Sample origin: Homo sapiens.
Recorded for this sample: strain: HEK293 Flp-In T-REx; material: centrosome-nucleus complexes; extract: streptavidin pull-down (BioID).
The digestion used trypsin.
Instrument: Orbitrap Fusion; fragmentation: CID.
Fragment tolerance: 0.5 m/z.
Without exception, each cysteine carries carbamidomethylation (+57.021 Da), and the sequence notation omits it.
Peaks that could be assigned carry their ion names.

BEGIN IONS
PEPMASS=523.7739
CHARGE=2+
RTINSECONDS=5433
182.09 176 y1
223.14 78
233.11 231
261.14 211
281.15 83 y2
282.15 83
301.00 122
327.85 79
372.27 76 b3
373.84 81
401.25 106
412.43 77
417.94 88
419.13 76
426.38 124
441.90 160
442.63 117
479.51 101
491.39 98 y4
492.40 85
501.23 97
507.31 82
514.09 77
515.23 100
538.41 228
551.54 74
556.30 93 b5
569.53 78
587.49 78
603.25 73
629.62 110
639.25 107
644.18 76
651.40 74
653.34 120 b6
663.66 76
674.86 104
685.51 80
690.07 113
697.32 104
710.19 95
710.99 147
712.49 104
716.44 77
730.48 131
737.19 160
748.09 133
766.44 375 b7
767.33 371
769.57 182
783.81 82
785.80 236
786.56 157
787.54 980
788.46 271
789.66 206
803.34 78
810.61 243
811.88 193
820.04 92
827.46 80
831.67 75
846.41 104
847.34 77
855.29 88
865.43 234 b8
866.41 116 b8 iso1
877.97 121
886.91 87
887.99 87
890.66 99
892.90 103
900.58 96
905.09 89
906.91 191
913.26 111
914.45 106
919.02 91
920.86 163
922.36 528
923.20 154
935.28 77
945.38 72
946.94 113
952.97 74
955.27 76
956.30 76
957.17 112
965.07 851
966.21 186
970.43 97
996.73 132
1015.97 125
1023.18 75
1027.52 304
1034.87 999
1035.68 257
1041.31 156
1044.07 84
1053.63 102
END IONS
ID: IEEPSPIVY (prob. 55%)
Observed mass: 1045.533 Da